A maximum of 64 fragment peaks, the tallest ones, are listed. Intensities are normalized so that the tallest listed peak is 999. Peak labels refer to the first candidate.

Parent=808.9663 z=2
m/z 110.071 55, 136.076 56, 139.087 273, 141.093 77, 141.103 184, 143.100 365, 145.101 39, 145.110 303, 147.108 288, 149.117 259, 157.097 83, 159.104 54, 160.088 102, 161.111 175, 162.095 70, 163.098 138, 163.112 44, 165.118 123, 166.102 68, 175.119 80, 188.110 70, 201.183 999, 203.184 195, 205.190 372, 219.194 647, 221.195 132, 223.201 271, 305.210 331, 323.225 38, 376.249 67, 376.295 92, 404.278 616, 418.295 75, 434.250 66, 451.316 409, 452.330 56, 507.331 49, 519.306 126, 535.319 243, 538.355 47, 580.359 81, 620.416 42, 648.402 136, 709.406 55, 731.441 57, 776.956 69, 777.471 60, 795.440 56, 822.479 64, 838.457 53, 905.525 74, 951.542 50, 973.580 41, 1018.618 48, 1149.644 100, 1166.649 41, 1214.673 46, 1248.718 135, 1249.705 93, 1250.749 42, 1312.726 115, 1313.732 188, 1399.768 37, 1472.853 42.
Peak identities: 451.316 y1, 580.359 y2, 709.406 y3, 822.479 y4, 404.278 b1, 535.319 b2, 648.402 b3, 795.440 b4, 905.525 y5-CH4SO, 1149.644 y7-CH4SO, 731.441 b4-CH4SO, 507.331 a2, 305.210 intact tag
Rank 1: [+304.2054]-VMIM[+15.9949]LEEK[+304.2054]
Estimated confidence: 99%
Alternatives: n/a
Calculated mass: 1615.9139 Da
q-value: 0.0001

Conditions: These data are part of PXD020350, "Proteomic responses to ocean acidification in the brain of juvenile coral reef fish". Sample species: Acanthochromis polyacanthus. Recorded for this sample: material: whole brain; time: juvenile, 5 weeks old; extract: protein, tryptic peptides, SCX fractionated; mixed channels: control and elevated CO2 (short-term, long-term, inter-generational) for sensitive and tolerant parental phenotypes. The protease used was trypsin. The measurements were made on Q Exactive HF.